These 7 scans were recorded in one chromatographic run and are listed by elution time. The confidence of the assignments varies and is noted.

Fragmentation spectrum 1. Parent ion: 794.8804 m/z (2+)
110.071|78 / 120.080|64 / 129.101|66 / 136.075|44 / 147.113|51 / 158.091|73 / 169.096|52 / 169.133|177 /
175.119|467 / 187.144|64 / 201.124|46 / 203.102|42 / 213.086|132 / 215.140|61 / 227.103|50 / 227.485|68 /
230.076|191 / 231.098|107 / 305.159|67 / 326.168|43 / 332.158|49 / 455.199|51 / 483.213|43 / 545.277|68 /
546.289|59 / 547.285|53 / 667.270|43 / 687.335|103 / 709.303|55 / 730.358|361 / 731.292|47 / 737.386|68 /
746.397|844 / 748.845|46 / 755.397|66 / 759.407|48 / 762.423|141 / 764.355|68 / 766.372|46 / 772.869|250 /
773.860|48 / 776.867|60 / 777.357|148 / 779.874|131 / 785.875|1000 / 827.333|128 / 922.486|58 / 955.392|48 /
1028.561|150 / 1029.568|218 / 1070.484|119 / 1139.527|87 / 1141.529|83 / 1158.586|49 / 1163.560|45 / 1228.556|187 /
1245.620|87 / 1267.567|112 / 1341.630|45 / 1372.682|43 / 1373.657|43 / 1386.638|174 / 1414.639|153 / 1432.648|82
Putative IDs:
1. ETISASSEQLAQFR + a sodium ion in place of a proton (+21.982 Da) (site open) (very likely)
Peak identities:
110.071|78 [?] / 120.080|64 [imm. F] / 129.101|66 [?] / 136.075|44 [?] / 147.113|51 [?] / 158.091|73 [y1-NH3] / 169.096|52 [?] / 169.133|177 [?] /
175.119|467 [y1] / 187.144|64 [TI-CO internal] / 201.124|46 [IS internal] / 203.102|42 [a2] / 213.086|132 [b2-H2O] / 215.140|61 [TI internal] / 227.103|50 [?] / 227.485|68 [?] /
230.076|191 [?] / 231.098|107 [b2] / 305.159|67 [y2-NH3] / 326.168|43 [b3-H2O] / 332.158|49 [?] / 455.199|51 [?] / 483.213|43 [?] / 545.277|68 [?] /
546.289|59 [?] / 547.285|53 [?] / 667.270|43 [?] / 687.335|103 [?] / 709.303|55 [?] / 730.358|361 [y13^2] / 731.292|47 [?] / 737.386|68 [?] /
746.397|844 [?] / 748.845|46 [?] / 755.397|66 [?] / 759.407|48 [?] / 762.423|141 [y6] / 764.355|68 [?] / 766.372|46 [?] / 772.869|250 [?] /
773.860|48 [?] / 776.867|60 [?] / 777.357|148 [?] / 779.874|131 [?] / 785.875|1000 [parent-H2O^2] / 827.333|128 [b8] / 922.486|58 [?] / 955.392|48 [b9] /
1028.561|150 [?] / 1029.568|218 [?] / 1070.484|119 [y9-NH3] / 1139.527|87 [b11] / 1141.529|83 [y10-NH3] / 1158.586|49 [?] / 1163.560|45 [?] / 1228.556|187 [y11-NH3] /
1245.620|87 [?] / 1267.567|112 [b12] / 1341.630|45 [y12-NH3] / 1372.682|43 [?] / 1373.657|43 [?] / 1386.638|174 [a13] / 1414.639|153 [b13] / 1432.648|82 [?]

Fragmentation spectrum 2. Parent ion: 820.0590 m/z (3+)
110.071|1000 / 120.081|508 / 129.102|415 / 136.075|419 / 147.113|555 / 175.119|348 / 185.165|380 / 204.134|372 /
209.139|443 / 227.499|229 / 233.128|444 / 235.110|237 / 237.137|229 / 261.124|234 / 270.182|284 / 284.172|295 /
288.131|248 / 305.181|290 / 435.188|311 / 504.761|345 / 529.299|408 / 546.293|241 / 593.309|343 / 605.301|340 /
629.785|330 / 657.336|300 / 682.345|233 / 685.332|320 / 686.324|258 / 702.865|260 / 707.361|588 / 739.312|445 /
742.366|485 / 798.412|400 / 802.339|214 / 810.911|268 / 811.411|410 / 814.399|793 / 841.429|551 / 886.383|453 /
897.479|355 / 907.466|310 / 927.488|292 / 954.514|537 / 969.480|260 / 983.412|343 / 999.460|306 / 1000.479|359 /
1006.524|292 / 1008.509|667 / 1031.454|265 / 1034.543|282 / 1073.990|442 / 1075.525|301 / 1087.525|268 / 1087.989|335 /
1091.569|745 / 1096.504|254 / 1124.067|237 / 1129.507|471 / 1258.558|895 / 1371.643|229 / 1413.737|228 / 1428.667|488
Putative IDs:
1. PYESSDHVTLELC[Carbamidomethyl]IGNNPEVGK (very likely)
Monoisotopic mass: 2457.1482 Da; Precursor mass error: +2.8 ppm; Bonds covered: 9 of 21
Peak identities:
110.071|1000 [imm. H] / 120.081|508 [?] / 129.102|415 [y1-H2O] / 136.075|419 [imm. Y] / 147.113|555 [y1] / 175.119|348 [?] / 185.165|380 [?] / 204.134|372 [y2] /
209.139|443 [?] / 227.499|229 [?] / 233.128|444 [a2] / 235.110|237 [?] / 237.137|229 [?] / 261.124|234 [b2] / 270.182|284 [?] / 284.172|295 [?] /
288.131|248 [?] / 305.181|290 [?] / 435.188|311 [?] / 504.761|345 [?] / 529.299|408 [y5] / 546.293|241 [?] / 593.309|343 [?] / 605.301|340 [?] /
629.785|330 [b11^2] / 657.336|300 [?] / 682.345|233 [?] / 685.332|320 [?] / 686.324|258 [b12^2] / 702.865|260 [?] / 707.361|588 [?] / 739.312|445 [?] /
742.366|485 [?] / 798.412|400 [?] / 802.339|214 [?] / 810.911|268 [?] / 811.411|410 [?] / 814.399|793 [y8] / 841.429|551 [?] / 886.383|453 [?] /
897.479|355 [?] / 907.466|310 [?] / 927.488|292 [y9] / 954.514|537 [?] / 969.480|260 [?] / 983.412|343 [?] / 999.460|306 [?] / 1000.479|359 [?] /
1006.524|292 [?] / 1008.509|667 [?] / 1031.454|265 [?] / 1034.543|282 [?] / 1073.990|442 [?] / 1075.525|301 [?] / 1087.525|268 [y10] / 1087.989|335 [?] /
1091.569|745 [?] / 1096.504|254 [?] / 1124.067|237 [?] / 1129.507|471 [b10] / 1258.558|895 [b11] / 1371.643|229 [b12] / 1413.737|228 [?] / 1428.667|488 [?]

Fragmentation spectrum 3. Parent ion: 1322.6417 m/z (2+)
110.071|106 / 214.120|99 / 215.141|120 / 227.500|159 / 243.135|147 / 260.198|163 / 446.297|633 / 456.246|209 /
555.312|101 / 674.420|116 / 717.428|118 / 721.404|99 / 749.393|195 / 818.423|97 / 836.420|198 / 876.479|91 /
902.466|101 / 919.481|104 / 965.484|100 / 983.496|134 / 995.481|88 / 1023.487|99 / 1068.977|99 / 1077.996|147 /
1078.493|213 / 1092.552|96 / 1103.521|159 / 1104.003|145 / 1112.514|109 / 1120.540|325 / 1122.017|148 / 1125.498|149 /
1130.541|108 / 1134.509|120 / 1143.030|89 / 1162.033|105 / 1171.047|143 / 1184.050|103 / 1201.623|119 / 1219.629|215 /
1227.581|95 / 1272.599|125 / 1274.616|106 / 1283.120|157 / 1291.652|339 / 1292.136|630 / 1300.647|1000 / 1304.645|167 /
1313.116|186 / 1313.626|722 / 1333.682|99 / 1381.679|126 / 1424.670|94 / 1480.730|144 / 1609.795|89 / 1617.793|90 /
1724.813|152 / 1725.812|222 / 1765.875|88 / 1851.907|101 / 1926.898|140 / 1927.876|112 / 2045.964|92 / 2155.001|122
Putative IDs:
1. EIVNVGHSFHVNFEDSDN[Deamidated]RSVLK selected as M+1 (very likely)
Monoisotopic mass: 2642.2725 Da; Bonds covered: 16 of 22
Peak identities:
110.071|106 [imm. H] / 214.120|99 [VN internal] / 215.141|120 [a2] / 227.500|159 [?] / 243.135|147 [b2] / 260.198|163 [y2] / 446.297|633 [y4] / 456.246|209 [b4] /
555.312|101 [b5] / 674.420|116 [?] / 717.428|118 [y6] / 721.404|99 [a7] / 749.393|195 [b7] / 818.423|97 [b8-H2O] / 836.420|198 [b8] / 876.479|91 [?] /
902.466|101 [y8-NH3] / 919.481|104 [y8] / 965.484|100 [b9-H2O] / 983.496|134 [b9] / 995.481|88 [?] / 1023.487|99 [?] / 1068.977|99 [?] / 1077.996|147 [?] /
1078.493|213 [?] / 1092.552|96 [?] / 1103.521|159 [b10-NH3] / 1104.003|145 [?] / 1112.514|109 [?] / 1120.540|325 [b10] / 1122.017|148 [?] / 1125.498|149 [?] /
1130.541|108 [?] / 1134.509|120 [b20-NH3^2] / 1143.030|89 [b20^2] / 1162.033|105 [?] / 1171.047|143 [?] / 1184.050|103 [b21-NH3^2] / 1201.623|119 [b11-H2O] / 1219.629|215 [b11] /
1227.581|95 [?] / 1272.599|125 [?] / 1274.616|106 [?] / 1283.120|157 [?] / 1291.652|339 [?] / 1292.136|630 [?] / 1300.647|1000 [?] / 1304.645|167 [?] /
1313.116|186 [parent-H2O^2] / 1313.626|722 [parent-NH3^2] / 1333.682|99 [b12] / 1381.679|126 [?] / 1424.670|94 [y12] / 1480.730|144 [b13] / 1609.795|89 [b14] / 1617.793|90 [?] /
1724.813|152 [b15] / 1725.812|222 [b15 iso1] / 1765.875|88 [?] / 1851.907|101 [?] / 1926.898|140 [b17] / 1927.876|112 [?] / 2045.964|92 [?] / 2155.001|122 [?]

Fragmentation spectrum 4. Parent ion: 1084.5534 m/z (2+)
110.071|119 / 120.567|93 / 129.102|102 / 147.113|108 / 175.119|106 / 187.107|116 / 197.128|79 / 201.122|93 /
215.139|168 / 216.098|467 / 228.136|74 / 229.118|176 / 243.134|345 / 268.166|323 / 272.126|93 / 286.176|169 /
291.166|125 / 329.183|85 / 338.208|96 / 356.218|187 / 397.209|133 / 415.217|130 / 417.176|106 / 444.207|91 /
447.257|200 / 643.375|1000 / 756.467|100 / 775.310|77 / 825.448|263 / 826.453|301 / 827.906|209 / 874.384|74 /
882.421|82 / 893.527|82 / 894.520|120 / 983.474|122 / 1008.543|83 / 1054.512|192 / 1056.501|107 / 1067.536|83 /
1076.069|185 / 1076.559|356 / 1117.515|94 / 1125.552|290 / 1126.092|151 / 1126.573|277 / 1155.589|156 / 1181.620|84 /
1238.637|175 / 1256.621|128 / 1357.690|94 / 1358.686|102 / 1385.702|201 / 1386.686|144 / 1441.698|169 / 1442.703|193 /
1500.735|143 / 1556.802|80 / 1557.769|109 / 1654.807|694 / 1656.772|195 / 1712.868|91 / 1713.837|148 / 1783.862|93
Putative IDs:
1. VSVVEPGN[Deamidated]FIAATSLYGGTER (near certain)
Monoisotopic mass: 2167.0797 Da; Precursor mass error: +5.8 ppm; Bonds covered: 11 of 20
Peak identities:
110.071|119 [?] / 120.567|93 [?] / 129.102|102 [?] / 147.113|108 [?] / 175.119|106 [y1] / 187.107|116 [b2] / 197.128|79 [?] / 201.122|93 [?] /
215.139|168 [?] / 216.098|467 [GGT internal] / 228.136|74 [?] / 229.118|176 [?] / 243.134|345 [?] / 268.166|323 [b3-H2O] / 272.126|93 [?] / 286.176|169 [b3] /
291.166|125 [?] / 329.183|85 [?] / 338.208|96 [?] / 356.218|187 [?] / 397.209|133 [?] / 415.217|130 [SVVE internal] / 417.176|106 [PGN[Deamidated]F internal] / 444.207|91 [?] /
447.257|200 [?] / 643.375|1000 [?] / 756.467|100 [?] / 775.310|77 [?] / 825.448|263 [?] / 826.453|301 [?] / 827.906|209 [y16^2] / 874.384|74 [?] /
882.421|82 [?] / 893.527|82 [?] / 894.520|120 [?] / 983.474|122 [y9] / 1008.543|83 [?] / 1054.512|192 [y10] / 1056.501|107 [?] / 1067.536|83 [?] /
1076.069|185 [?] / 1076.559|356 [?] / 1117.515|94 [?] / 1125.552|290 [y11] / 1126.092|151 [?] / 1126.573|277 [?] / 1155.589|156 [?] / 1181.620|84 [?] /
1238.637|175 [y12] / 1256.621|128 [?] / 1357.690|94 [?] / 1358.686|102 [?] / 1385.702|201 [y13] / 1386.686|144 [?] / 1441.698|169 [?] / 1442.703|193 [?] /
1500.735|143 [y14] / 1556.802|80 [?] / 1557.769|109 [?] / 1654.807|694 [y16] / 1656.772|195 [?] / 1712.868|91 [?] / 1713.837|148 [?] / 1783.862|93 [y17]

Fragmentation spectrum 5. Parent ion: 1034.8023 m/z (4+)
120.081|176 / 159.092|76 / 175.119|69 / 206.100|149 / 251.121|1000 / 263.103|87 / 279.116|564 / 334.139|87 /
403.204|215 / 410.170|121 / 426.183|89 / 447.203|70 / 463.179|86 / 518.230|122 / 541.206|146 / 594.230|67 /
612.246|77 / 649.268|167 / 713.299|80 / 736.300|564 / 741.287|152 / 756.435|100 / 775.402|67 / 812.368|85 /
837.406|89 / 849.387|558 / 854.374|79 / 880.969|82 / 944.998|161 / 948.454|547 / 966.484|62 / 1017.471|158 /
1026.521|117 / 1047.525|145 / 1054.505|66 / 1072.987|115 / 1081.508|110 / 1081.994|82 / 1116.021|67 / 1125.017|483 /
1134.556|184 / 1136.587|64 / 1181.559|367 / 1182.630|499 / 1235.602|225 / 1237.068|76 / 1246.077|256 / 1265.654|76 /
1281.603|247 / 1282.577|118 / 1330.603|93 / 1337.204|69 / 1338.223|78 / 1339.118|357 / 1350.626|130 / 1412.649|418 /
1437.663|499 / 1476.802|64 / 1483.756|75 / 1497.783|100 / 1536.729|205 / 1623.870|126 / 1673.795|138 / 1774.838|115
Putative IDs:
1. ITWLAETEHALPVPAIC[Carbamidomethyl]VTYEHLITKPVLGKDEDFK selected as M+2 (long shot)
Peak identities:
120.081|176 [imm. F] / 159.092|76 [imm. W] / 175.119|69 [?] / 206.100|149 [?] / 251.121|1000 [?] / 263.103|87 [?] / 279.116|564 [?] / 334.139|87 [?] /
403.204|215 [?] / 410.170|121 [?] / 426.183|89 [?] / 447.203|70 [?] / 463.179|86 [?] / 518.230|122 [?] / 541.206|146 [?] / 594.230|67 [?] /
612.246|77 [?] / 649.268|167 [?] / 713.299|80 [?] / 736.300|564 [?] / 741.287|152 [?] / 756.435|100 [?] / 775.402|67 [?] / 812.368|85 [?] /
837.406|89 [?] / 849.387|558 [?] / 854.374|79 [?] / 880.969|82 [?] / 944.998|161 [?] / 948.454|547 [?] / 966.484|62 [?] / 1017.471|158 [?] /
1026.521|117 [?] / 1047.525|145 [?] / 1054.505|66 [?] / 1072.987|115 [?] / 1081.508|110 [?] / 1081.994|82 [?] / 1116.021|67 [?] / 1125.017|483 [?] /
1134.556|184 [b10-H2O] / 1136.587|64 [?] / 1181.559|367 [?] / 1182.630|499 [?] / 1235.602|225 [?] / 1237.068|76 [?] / 1246.077|256 [?] / 1265.654|76 [b11] /
1281.603|247 [?] / 1282.577|118 [?] / 1330.603|93 [?] / 1337.204|69 [y23^2] / 1338.223|78 [?] / 1339.118|357 [?] / 1350.626|130 [?] / 1412.649|418 [?] /
1437.663|499 [?] / 1476.802|64 [?] / 1483.756|75 [?] / 1497.783|100 [?] / 1536.729|205 [?] / 1623.870|126 [?] / 1673.795|138 [?] / 1774.838|115 [?]

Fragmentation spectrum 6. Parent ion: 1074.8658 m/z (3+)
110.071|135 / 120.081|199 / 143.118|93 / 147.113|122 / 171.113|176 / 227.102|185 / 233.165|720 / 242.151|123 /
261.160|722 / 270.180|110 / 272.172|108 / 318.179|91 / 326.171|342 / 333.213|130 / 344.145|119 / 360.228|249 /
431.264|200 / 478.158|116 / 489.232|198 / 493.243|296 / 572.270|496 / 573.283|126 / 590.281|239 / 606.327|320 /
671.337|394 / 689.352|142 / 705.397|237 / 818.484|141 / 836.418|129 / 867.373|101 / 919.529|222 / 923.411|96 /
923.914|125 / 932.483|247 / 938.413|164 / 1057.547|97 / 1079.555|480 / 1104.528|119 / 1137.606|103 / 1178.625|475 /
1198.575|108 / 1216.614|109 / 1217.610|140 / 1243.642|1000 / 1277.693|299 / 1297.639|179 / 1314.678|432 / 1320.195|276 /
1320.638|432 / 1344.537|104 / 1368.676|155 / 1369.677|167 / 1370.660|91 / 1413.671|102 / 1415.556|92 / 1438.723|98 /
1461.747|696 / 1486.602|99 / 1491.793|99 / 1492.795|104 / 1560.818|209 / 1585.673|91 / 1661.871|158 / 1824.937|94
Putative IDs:
1. FIVAAGENMHQVASGSMDVVVC[Carbamidomethyl]TLVLC[Carbamidomethyl]SVK selected as M+1 (near certain)
Monoisotopic mass: 3220.5753 Da; Bonds covered: 18 of 29
Peak identities:
110.071|135 [imm. H] / 120.081|199 [imm. F] / 143.118|93 [?] / 147.113|122 [y1] / 171.113|176 [?] / 227.102|185 [?] / 233.165|720 [a2] / 242.151|123 [VAA internal] /
261.160|722 [b2] / 270.180|110 [?] / 272.172|108 [?] / 318.179|91 [?] / 326.171|342 [?] / 333.213|130 [y3] / 344.145|119 [?] / 360.228|249 [b3] /
431.264|200 [b4] / 478.158|116 [?] / 489.232|198 [?] / 493.243|296 [y4] / 572.270|496 [?] / 573.283|126 [?] / 590.281|239 [?] / 606.327|320 [y5] /
671.337|394 [?] / 689.352|142 [?] / 705.397|237 [y6] / 818.484|141 [y7] / 836.418|129 [?] / 867.373|101 [?] / 919.529|222 [y8] / 923.411|96 [b18^2] /
923.914|125 [b18^2 iso1] / 932.483|247 [?] / 938.413|164 [?] / 1057.547|97 [?] / 1079.555|480 [y9] / 1104.528|119 [?] / 1137.606|103 [?] / 1178.625|475 [y10] /
1198.575|108 [b11] / 1216.614|109 [?] / 1217.610|140 [?] / 1243.642|1000 [?] / 1277.693|299 [y11] / 1297.639|179 [b12] / 1314.678|432 [?] / 1320.195|276 [?] /
1320.638|432 [?] / 1344.537|104 [?] / 1368.676|155 [b13] / 1369.677|167 [b13 iso1] / 1370.660|91 [?] / 1413.671|102 [?] / 1415.556|92 [?] / 1438.723|98 [?] /
1461.747|696 [?] / 1486.602|99 [?] / 1491.793|99 [y13] / 1492.795|104 [y13 iso1] / 1560.818|209 [?] / 1585.673|91 [?] / 1661.871|158 [?] / 1824.937|94 [?]

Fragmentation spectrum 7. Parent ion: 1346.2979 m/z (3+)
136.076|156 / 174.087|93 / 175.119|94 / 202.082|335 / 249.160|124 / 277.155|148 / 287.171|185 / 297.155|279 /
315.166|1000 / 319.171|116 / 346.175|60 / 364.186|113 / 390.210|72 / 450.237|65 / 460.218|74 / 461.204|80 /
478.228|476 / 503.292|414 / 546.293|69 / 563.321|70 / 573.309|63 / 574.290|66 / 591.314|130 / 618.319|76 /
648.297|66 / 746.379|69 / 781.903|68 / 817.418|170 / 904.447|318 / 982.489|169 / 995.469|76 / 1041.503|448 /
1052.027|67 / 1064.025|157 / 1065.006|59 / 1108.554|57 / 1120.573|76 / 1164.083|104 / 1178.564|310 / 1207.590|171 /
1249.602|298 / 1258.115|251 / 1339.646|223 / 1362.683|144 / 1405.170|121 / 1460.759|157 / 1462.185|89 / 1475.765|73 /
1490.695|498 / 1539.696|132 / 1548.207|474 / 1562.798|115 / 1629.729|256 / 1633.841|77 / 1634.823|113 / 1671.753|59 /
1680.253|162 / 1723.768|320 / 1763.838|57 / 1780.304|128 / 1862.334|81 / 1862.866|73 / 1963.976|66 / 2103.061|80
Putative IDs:
1. NSLYLSTYN[Deamidated]GNMYTSSLYGC[Carbamidomethyl]LASLLAHHSAQDLAGSR (very likely)
Monoisotopic mass: 4035.8731 Da; Precursor mass error: -0.3 ppm; Bonds covered: 32 of 36
Peak identities:
136.076|156 [imm. Y] / 174.087|93 [a2] / 175.119|94 [y1] / 202.082|335 [b2] / 249.160|124 [LY-CO internal] / 277.155|148 [LY internal] / 287.171|185 [a3] / 297.155|279 [b3-H2O] /
315.166|1000 [b3] / 319.171|116 [y3] / 346.175|60 [SLY-H2O internal] / 364.186|113 [SLY internal] / 390.210|72 [y4] / 450.237|65 [a4] / 460.218|74 [b4-H2O] / 461.204|80 [b4-NH3] /
478.228|476 [b4] / 503.292|414 [y5] / 546.293|69 [?] / 563.321|70 [a5] / 573.309|63 [b5-H2O] / 574.290|66 [b5-NH3] / 591.314|130 [b5] / 618.319|76 [y6] /
648.297|66 [?] / 746.379|69 [y7] / 781.903|68 [y15^2] / 817.418|170 [y8] / 904.447|318 [y9] / 982.489|169 [y19^2] / 995.469|76 [?] / 1041.503|448 [y10] /
1052.027|67 [?] / 1064.025|157 [y20^2] / 1065.006|59 [?] / 1108.554|57 [?] / 1120.573|76 [y21^2] / 1164.083|104 [y22^2] / 1178.564|310 [y11] / 1207.590|171 [y23^2] /
1249.602|298 [y12] / 1258.115|251 [y24^2] / 1339.646|223 [y25^2] / 1362.683|144 [y13] / 1405.170|121 [y26^2] / 1460.759|157 [?] / 1462.185|89 [y27^2] / 1475.765|73 [y14] /
1490.695|498 [y28^2] / 1539.696|132 [y29-NH3^2] / 1548.207|474 [y29^2] / 1562.798|115 [y15] / 1629.729|256 [y30^2] / 1633.841|77 [y16] / 1634.823|113 [?] / 1671.753|59 [y31-NH3^2] /
1680.253|162 [y31^2] / 1723.768|320 [y32^2] / 1763.838|57 [?] / 1780.304|128 [y33^2] / 1862.334|81 [?] / 1862.866|73 [?] / 1963.976|66 [y19] / 2103.061|80 [?]

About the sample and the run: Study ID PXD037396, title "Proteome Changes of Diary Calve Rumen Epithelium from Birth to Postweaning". Source organism: Bos taurus. Experimental condition: strain: Holstein; material: rumen epithelium. Digestion: trypsin. Instrument and fragmentation method: Q Exactive HF, HCD.